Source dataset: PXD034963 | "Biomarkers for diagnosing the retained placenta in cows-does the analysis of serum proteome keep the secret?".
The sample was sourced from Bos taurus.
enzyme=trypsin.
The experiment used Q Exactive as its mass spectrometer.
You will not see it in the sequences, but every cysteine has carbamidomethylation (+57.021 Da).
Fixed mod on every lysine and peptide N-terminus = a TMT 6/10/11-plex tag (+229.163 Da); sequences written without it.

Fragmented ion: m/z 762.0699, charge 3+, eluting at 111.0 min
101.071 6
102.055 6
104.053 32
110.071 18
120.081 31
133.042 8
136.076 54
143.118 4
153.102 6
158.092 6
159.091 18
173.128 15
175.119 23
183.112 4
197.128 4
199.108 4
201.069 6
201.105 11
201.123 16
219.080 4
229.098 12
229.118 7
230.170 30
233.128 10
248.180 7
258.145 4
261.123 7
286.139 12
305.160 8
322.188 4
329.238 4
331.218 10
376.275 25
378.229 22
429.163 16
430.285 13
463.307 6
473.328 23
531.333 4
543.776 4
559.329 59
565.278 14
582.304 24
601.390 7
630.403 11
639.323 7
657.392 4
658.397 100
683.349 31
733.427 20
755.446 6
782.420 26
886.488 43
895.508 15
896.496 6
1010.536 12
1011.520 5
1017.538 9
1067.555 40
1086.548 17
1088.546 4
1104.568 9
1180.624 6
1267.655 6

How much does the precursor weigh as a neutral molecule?
By the relation M = (m/z − 1.00728) × 3, M is 2283.188 Da.

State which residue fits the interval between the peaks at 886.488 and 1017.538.
The gap is 131.050, which matches methionine (M), residue mass 131.040.

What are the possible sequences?
* TVEVPMMSIGDLVTPYFR, probability 0.99

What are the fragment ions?
b(4) (658.397), b(3) (559.329), Y immonium (136.076), b(6) (886.488), y(9) (1067.555), M immonium (104.053), y(5) (683.349), F immonium (120.081), whole tag (230.170), y(6) (782.420), y(4) (582.304), y(1) (175.119), b(8)-H2O (1086.548), internal SI (201.123), internal SI-CO (173.128), y(7) (895.508), y(4)-NH3 (565.278), b(2) (430.285), internal IGD (286.139), internal PM (229.098), y(8) (1010.536), a(4) (630.403), internal PM-CO (201.105), b(1) (331.218), internal PY-CO (233.128), b(7) (1017.538), b(8) (1104.568), y(2)-NH3 (305.160), internal PY (261.123), internal VE (229.118), E immonium (102.055), y(11) (1267.655), y(1)-NH3 (158.092), b(5) (755.446), internal MS-H2O (201.069), y(10) (1180.624), internal MS (219.080), y(2) (322.188), a(3) (531.333), internal TP (199.108), internal VP (197.128), internal SI-H2O (183.112), internal SIG (258.145)

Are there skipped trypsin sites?
There are none.

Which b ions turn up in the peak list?
b1, b2, b3, b4, b5, b6, b7 and b8.

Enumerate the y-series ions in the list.
y1, y2, y4, y5, y6, y7, y8, y9, y10 and y11.